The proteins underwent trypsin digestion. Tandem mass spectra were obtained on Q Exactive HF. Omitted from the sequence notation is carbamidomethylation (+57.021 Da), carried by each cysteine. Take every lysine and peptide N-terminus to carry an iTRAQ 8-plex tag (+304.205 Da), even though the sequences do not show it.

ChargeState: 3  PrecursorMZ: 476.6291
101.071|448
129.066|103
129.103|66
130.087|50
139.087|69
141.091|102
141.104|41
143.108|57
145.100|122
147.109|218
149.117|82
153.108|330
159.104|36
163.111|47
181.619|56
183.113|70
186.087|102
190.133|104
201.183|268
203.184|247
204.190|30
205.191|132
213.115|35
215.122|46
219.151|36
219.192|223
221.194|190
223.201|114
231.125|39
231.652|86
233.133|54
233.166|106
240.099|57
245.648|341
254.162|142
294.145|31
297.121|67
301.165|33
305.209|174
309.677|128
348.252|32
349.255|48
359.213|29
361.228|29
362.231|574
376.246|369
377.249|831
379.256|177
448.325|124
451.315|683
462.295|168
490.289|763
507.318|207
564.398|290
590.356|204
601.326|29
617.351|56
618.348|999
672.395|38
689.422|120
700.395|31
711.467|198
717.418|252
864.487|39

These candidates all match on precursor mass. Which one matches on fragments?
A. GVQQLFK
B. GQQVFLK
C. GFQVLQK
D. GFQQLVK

B; GQQVFLK.

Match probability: 99%
Fragment ions:
  618.348 b3+
  490.289 b2+
  451.315 y1+
  362.231 b1+
  101.071 imm Q
  564.398 y2+
  717.418 b4+
  590.356 a3+
  711.467 y3+
  305.209 cleaved tag
  462.295 a2+
  689.422 a4+
  864.487 b5+
  700.395 b4-NH3+
  601.326 b3-NH3+